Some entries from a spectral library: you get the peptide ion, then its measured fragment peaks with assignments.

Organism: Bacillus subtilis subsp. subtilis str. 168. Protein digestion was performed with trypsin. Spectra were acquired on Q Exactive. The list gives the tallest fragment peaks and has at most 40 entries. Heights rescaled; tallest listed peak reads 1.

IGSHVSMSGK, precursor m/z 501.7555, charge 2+
110.072|0.35 = immonium H
129.103|1.00 = y1-H2O
130.087|0.31 = y1-NH3
143.118|0.06 = a2
147.113|0.44 = y1
159.077|0.08
171.113|0.31 = b2
175.119|0.07
186.124|0.21 = y2-H2O
197.104|0.07 = internal-SH-CO
197.129|0.07
204.134|0.51 = y2
209.140|0.09 = internal-HV-CO
211.833|0.09
215.139|0.30
216.135|0.19
225.098|0.26 = internal-SH
237.135|0.11 = internal-HV
264.108|0.07 = internal-GSH-H2O
282.120|0.17 = internal-GSH
291.167|0.36 = y3
324.166|0.08 = internal-SHV
349.200|0.07
367.209|0.13 = a4
381.188|0.13 = internal-GSHV
395.203|0.18 = b4
422.207|0.08 = y4
436.208|0.07 = y9-H2O^2+
466.276|0.11 = a5
494.272|0.11 = b5
509.240|0.74 = y5
543.313|0.10
544.319|0.14
608.308|0.62 = y6
745.367|0.47 = y7
745.373|0.13
759.445|0.09
832.397|0.25 = y8
889.422|0.90 = y9
1002.506|0.39 = parent
P(correct): 99%

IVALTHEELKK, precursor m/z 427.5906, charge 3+
107.498|0.06
110.072|0.64 = immonium H
120.081|0.22
129.066|0.11
129.103|0.92 = y1-H2O
130.086|0.44 = y1-NH3
136.075|0.31
143.118|0.10
147.113|0.59 = y1
157.097|0.13
157.133|0.33
171.113|0.16
173.130|0.07
175.119|0.14
185.130|0.10
185.165|1.00 = a2
201.124|0.18
203.128|0.66
212.079|0.30
213.159|0.16 = b2
215.139|0.06
233.132|0.15
235.118|0.07
235.143|0.18
311.133|0.07
396.203|0.11
418.234|0.20
443.245|0.07
446.272|0.10
499.286|0.07 = y8^2+
534.270|0.07
552.277|0.07
591.302|0.06
595.283|0.06
610.277|0.07
619.358|0.07
646.375|0.13 = y5
716.409|0.18
884.479|0.16 = y7
1068.600|0.20 = y9
P(correct): 99%

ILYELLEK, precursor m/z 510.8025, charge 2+
105.066|0.06
110.071|0.11
119.181|0.06
120.081|0.33
122.736|0.05
129.102|0.24 = y1-H2O
130.086|0.05 = y1-NH3
136.076|0.26 = immonium Y
143.140|0.06
147.113|0.18 = y1
159.547|0.05
175.119|0.15
199.181|1.00 = a2
210.463|0.26
210.488|0.12
216.099|0.16
227.176|0.22 = b2
249.161|0.09
276.156|0.15 = y2
293.113|0.32 = internal-YE
389.238|0.22 = y3
406.197|0.32 = internal-LYE
502.327|0.10 = y4
521.888|0.06
535.238|0.11
542.587|0.07
617.379|0.06
631.364|0.07 = y5
794.430|0.66 = y6
907.513|0.22 = y7
P(correct): 99%

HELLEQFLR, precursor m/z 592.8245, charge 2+
110.072|1.00 = immonium H
120.081|0.79 = immonium F
129.102|0.14
136.076|0.12
147.112|0.10
173.055|0.09
175.119|0.17 = y1
201.124|0.09
211.840|0.12
216.098|0.13
219.150|0.11
239.115|0.25 = a2
248.160|0.14
249.098|0.16 = b2-H2O
267.109|0.57 = b2
288.082|0.17
326.243|0.09
355.069|0.09
362.194|0.20
396.260|0.17
454.299|0.21
463.251|0.58
481.348|0.09
489.277|0.18
509.344|0.51
562.322|0.60
567.387|0.45
608.415|0.23
617.334|0.17
666.453|0.18
692.369|0.10 = y5
709.387|0.62
730.422|0.09
780.456|0.10
805.457|0.16 = y6
895.488|0.71
918.538|0.57 = y7
953.527|0.09
1008.559|0.14
1047.584|0.44 = y8
P(correct): 99%